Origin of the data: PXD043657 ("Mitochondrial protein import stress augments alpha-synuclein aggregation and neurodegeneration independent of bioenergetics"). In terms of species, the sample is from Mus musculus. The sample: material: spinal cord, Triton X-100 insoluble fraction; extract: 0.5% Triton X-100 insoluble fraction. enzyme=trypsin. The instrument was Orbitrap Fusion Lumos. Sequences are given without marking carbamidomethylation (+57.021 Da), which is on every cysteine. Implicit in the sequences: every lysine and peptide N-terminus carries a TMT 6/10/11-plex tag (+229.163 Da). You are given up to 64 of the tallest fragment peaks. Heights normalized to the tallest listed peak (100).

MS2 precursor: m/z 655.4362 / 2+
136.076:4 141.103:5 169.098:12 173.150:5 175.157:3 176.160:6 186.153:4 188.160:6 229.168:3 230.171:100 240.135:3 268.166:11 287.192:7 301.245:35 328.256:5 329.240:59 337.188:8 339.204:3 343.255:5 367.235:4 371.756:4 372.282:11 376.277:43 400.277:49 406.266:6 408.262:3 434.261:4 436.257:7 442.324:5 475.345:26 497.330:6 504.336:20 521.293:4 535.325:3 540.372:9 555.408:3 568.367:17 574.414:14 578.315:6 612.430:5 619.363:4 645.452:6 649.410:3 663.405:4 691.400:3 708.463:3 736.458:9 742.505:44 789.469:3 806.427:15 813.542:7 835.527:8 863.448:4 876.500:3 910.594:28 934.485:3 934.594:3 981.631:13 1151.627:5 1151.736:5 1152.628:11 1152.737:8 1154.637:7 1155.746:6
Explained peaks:
mz,ion
376.277,y1 +K
475.345,y2 +V
574.414,y3 +V
645.452,y4 +A
742.505,y5 +P
371.756,y5^2
813.542,y6 +A
910.594,y7 +P
981.631,y8 +A
329.240,b1 +V
400.277,b2 +A
497.330,b3 +P
568.367,b4 +A
736.458,b6 +PA
835.527,b7 +V
934.594,b8 +V
301.245,a1
372.282,a2
540.372,a4
708.463,a6
141.103,int AP-28
169.098,int AP
240.135,int APA
268.166,int PAV
337.188,int APAP
339.204,int APAV
367.235,int PAVV
436.257,int PAPAV
535.325,int PAPAVV
230.171,intact tag
Peptide call: VAPAPAVVK 0.99
PTMs: only the fixed ones | Theoretical neutral mass: 1308.8535 Da | Bond coverage: 8 of 8 | Precursor neutral mass: 1308.858 Da
Probably mixed in: GFSGLDGAK (2+, m/z 655.38): b2 434.261, y3 504.336, b3 521.293, b4 578.315, y4 619.363, b5 691.400, y6 789.469, b6 806.427, b7 863.448, y7 876.500, b8 934.485